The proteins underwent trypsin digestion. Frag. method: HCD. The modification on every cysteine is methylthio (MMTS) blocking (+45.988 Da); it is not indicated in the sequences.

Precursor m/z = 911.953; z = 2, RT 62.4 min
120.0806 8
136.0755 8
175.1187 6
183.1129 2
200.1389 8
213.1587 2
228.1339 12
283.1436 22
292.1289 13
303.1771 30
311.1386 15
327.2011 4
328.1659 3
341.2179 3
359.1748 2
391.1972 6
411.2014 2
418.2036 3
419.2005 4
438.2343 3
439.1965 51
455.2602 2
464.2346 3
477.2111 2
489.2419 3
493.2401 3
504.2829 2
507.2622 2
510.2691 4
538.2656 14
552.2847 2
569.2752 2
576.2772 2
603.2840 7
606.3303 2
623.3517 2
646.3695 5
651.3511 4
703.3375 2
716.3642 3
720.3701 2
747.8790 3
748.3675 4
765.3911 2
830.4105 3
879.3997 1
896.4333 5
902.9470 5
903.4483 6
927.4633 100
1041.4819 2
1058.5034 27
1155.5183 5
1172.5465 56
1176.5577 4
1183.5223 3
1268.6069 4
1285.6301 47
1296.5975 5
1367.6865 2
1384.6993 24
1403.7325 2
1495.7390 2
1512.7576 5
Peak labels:
175.1187 → y1
303.1771 → y2
418.2036 → y3
489.2419 → y4
603.2840 → y5
716.3642 → y6
830.4105 → y7
927.4633 → y8
464.2346 → y8²⁺
1058.5034 → y9
1172.5465 → y10
1285.6301 → y11
1384.6993 → y12
1512.7576 → y13
311.1386 → b2
439.1965 → b3
538.2656 → b4
651.3511 → b5
765.3911 → b6
896.4333 → b7
1041.4819 → y9-NH3
1155.5183 → y10-NH3
1268.6069 → y11-NH3
1495.7390 → y13-NH3
747.8790 → y13-H2O²⁺
748.3675 → b6-NH3
879.3997 → b7-NH3
283.1436 → a2
411.2014 → a3
510.2691 → a4
623.3517 → a5
902.9470 → p-H2O²⁺
200.1389 → internal QV-CO
213.1587 → internal VL
228.1339 → internal QV
292.1289 → internal YQ
327.2011 → internal VLN
341.2179 → internal QVL
359.1748 → internal LNM
391.1972 → internal YQV
455.2602 → internal QVLN
504.2829 → internal YQVL
120.0806 → Imm-F
136.0755 → Imm-Y
903.4483 → p-H2O²⁺ 13C
Shortlist: {"FYQVLNMPNLNADQR": "firm"}
Chemical formula: C80H123N23O24S; Bond coverage: 13 of 14; Neutral mass: 1821.891 Da; Cleavage: one end was not made by the enzyme